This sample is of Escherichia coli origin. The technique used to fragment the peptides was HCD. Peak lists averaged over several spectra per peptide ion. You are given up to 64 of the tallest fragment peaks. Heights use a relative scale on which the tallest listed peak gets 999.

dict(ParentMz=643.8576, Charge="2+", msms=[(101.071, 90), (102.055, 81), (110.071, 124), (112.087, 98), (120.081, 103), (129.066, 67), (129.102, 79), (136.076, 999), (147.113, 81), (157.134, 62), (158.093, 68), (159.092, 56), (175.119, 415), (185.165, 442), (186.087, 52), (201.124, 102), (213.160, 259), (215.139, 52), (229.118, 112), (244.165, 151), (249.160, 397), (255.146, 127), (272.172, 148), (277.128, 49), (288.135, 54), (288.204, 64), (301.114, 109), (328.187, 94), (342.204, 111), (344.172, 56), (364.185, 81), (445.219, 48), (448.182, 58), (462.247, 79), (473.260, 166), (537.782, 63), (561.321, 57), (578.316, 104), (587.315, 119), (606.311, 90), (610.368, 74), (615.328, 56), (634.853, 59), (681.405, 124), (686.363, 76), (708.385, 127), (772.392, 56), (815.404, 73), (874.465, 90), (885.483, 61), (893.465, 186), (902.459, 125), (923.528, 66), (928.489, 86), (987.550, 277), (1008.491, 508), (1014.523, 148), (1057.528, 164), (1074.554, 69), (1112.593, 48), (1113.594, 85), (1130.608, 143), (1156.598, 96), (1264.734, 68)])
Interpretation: IVELEAPQLPR with a sodium ion in place of a proton (+21.982 Da) (unlocalised) (0.99)
Protein's organism: Escherichia coli
Labelled peaks: Imm-Q 101.071; Imm-E 102.055; Imm-R-NH3 112.087; y1-NH3 158.093; y1 175.119; a2 185.165; b2 213.160; y2-NH3 255.146; y2 272.172; b3 364.185; y9²⁺ 537.782; y10-H2O²⁺ 578.316; y10²⁺ 587.315; b5 606.311; y5 610.368; precursor-H2O²⁺ 634.853; y6 681.405; a8 874.465; b8 902.459; y8 923.528; y9-NH3 1057.528; y9 1074.554; b10 1112.593; y10-NH3 1156.598